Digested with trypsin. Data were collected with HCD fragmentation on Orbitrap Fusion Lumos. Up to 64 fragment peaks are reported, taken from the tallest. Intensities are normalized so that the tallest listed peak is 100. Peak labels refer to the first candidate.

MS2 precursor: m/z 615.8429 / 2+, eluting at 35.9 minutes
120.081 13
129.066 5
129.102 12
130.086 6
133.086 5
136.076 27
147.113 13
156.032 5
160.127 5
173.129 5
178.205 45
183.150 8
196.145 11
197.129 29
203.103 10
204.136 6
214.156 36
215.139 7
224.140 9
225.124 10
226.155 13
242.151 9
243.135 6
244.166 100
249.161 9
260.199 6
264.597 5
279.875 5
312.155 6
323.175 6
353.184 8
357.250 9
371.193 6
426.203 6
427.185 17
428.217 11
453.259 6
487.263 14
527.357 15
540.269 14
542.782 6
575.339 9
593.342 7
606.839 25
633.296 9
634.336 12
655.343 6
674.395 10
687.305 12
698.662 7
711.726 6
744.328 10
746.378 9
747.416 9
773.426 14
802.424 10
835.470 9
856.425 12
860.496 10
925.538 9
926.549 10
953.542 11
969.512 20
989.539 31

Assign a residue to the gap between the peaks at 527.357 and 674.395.
The match is methionine (M) with oxidation: gap 147.038, residue mass 147.035.

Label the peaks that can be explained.
244.166: y2
214.156: a2
989.539: y9
606.839: p-H2O²⁺
969.512: b9-H2O
427.185: b4-NH3
527.357: y5
540.269: b5-NH3
226.155: y2-H2O
147.113: y1
129.102: y1-H2O
856.425: b8-H2O
687.305: b6-NH3
926.549: y9-CH4SO 13C
744.328: b7-NH3
674.395: y6
225.124: b2-NH3
357.250: y3
925.538: y9-CH4SO
224.140: b2-H2O
242.151: b2
130.086: y1-NH3
426.203: b4-H2O
312.155: b3-NH3

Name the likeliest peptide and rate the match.
1) QISDLM[Oxidation]GLIPK	99%

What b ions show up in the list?
b2.

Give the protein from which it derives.
E3 ubiquitin-protein ligase UBR5 (UBR5, O95071), residues 1794 to 1804.

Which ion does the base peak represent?
m/z 244.166 corresponds to y2, i.e. the last 2 residues (PK), charge 1+.